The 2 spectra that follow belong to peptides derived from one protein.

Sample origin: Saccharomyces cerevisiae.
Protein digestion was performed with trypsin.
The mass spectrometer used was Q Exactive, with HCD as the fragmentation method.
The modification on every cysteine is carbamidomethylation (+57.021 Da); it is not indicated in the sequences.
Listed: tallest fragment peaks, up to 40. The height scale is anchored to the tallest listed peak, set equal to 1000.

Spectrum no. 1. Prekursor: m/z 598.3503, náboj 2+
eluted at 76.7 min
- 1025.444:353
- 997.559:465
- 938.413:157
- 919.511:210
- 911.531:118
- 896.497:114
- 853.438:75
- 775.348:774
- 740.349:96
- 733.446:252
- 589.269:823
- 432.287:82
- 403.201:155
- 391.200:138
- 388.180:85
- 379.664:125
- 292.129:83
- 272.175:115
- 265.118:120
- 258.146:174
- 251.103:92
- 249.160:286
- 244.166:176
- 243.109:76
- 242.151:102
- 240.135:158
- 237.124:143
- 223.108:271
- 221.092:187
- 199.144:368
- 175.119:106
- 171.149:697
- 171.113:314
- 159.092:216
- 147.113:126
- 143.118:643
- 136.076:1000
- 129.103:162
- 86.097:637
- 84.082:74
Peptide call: VVTYTTVTLAK
Confidence: 99%
Alternative assignments: none close
Fragment assignments: [(84.08, "immonium K-NH3"), (86.10, "immonium L/I"), (129.10, "y1-H2O"), (136.08, "immonium Y"), (147.11, "y1"), (171.15, "a2"), (199.14, "b2"), (432.29, "y4"), (733.45, "y7"), (997.56, "y9")]
Likely also present: GISYWGENNR, charge 2, m/z 598.28; its peaks: b2 171.11, y1 175.12, b3 258.15, y5 589.27, y6 775.35, y7 938.41, y8 1025.44

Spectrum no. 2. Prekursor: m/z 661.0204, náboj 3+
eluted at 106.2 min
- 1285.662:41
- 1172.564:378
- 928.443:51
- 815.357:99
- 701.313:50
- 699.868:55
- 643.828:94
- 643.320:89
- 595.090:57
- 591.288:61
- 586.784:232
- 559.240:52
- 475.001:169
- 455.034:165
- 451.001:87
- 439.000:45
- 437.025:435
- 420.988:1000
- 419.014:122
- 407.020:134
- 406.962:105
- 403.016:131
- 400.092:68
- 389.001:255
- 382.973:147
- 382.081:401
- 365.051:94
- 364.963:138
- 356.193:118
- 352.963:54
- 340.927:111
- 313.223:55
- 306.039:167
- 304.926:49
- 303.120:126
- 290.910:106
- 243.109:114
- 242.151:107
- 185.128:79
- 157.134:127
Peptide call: ALGVNQLLPFINAACHSR
Confidence: 99%
Alternative assignments: none close
Fragment assignments: [(157.13, "a2"), (185.13, "b2"), (242.15, "b3"), (356.19, "int(NQL)"), (559.24, "y4"), (586.78, "y10²⁺"), (643.32, "y11²⁺"), (699.87, "y12²⁺"), (701.31, "y6"), (815.36, "y7"), (928.44, "y8"), (1172.56, "y10")]

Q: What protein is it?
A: U2 snRNP component HSH155 (HSH155, P49955).

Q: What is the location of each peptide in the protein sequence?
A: ALGVNQLLPFINAACHSR (307-324), VVTYTTVTLAK (501-511).

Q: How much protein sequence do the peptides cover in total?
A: Sequence coverage is 3% (29 of 971 residues).